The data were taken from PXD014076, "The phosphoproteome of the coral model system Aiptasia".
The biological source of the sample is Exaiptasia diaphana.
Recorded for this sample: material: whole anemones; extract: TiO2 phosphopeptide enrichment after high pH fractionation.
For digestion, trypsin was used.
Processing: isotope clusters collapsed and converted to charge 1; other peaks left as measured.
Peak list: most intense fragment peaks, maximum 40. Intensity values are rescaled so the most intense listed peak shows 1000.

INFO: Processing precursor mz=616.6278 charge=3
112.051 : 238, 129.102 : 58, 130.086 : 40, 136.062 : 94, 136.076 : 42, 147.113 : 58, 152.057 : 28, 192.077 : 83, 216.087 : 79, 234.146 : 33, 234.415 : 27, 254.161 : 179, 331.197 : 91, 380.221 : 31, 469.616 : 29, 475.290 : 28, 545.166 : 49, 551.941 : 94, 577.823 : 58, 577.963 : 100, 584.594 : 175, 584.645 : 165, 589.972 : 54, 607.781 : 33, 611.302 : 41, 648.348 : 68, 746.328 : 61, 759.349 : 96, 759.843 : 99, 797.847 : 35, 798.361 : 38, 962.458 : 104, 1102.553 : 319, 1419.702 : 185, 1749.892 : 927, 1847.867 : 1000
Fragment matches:
147.113  y(1)
234.146  y(2)
331.197  y(3)
1102.553  y(9)
797.847  y(13)++
254.161  b(2)
746.328  b(6)
759.349  b(12)++
129.102  y(1)-H2O
130.086  y(1)-NH3
648.348  b(6)-H3PO4
1419.702  b(12)-H3PO4
1847.867  p
136.076  Y immonium
759.843  b(12)++ isotope
798.361  y(13)++ isotope
Putative IDs:
* RPS(+79.97)LPDYPREPEPSK, probability 90%
Modified residues: phosphorylation on S3
Elemental formula: C78H123N22O28P
Error: +0.0 ppm
Bonds covered: 5 of 14
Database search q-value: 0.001
Protein: ZZ-type domain-containing protein (A0A913X9F1)
Location: 401-415
Stretches of unproven order: R1-P2, S3-D6, Y7-E12